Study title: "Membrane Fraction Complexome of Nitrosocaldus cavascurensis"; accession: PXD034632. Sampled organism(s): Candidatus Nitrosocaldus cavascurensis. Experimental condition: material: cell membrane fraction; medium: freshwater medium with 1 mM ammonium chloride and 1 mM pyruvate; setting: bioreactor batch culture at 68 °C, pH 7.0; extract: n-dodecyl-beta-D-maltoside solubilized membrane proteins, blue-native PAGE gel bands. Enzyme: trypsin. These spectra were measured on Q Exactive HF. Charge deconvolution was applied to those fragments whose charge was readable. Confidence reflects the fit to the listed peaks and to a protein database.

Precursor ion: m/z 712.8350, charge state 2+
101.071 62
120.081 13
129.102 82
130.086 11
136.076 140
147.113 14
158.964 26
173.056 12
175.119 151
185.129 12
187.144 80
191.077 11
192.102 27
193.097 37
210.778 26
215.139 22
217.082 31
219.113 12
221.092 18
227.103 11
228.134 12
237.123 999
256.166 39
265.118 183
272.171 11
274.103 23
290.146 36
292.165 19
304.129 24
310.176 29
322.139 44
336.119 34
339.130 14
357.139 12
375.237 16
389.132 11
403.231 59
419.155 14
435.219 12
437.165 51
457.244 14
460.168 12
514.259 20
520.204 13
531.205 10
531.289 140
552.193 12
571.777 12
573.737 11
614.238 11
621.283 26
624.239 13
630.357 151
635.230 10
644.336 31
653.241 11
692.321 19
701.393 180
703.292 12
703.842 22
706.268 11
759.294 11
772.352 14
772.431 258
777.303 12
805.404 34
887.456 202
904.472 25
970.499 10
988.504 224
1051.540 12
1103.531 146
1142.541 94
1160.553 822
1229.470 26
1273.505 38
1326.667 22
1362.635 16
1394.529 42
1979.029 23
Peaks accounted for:
* 175.119 = y1
* 290.146 = y2
* 403.231 = y3
* 531.289 = y4
* 630.357 = y5
* 701.393 = y6
* 772.431 = y7
* 887.456 = y8
* 988.504 = y9
* 1103.531 = y10
* 1160.553 = y11
* 265.118 = b2
* 322.139 = b3
* 437.165 = b4
* 653.241 = b6
* 514.259 = y4-NH3
* 970.499 = y9-H2O
* 1142.541 = y11-H2O
* 571.777 = y11-H2O(2+)
* 304.129 = b3-H2O
* 419.155 = b4-H2O
* 520.204 = b5-H2O
* 635.230 = b6-H2O
* 706.268 = b7-H2O
* 777.303 = b8-H2O
* 237.123 = a2
* 173.056 = internal GD
* 193.097 = internal YG-CO
* 217.082 = internal DT
* 221.092 = internal YG
* 228.134 = internal VQ
* 274.103 = internal GDT
* 336.119 = internal YGD
* 389.132 = internal GDTD
* 101.071 = Q immonium
* 136.076 = Y immonium
Putative peptide: TYGDTDAAVQLDR 0.99
Formula: C59H93N17O24
Error: -1.7 ppm
Intensity explained: 82%
Bond coverage: 11 of 12
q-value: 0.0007
Taxon: Candidatus Nitrosocaldus
Termini: one end was not made by the enzyme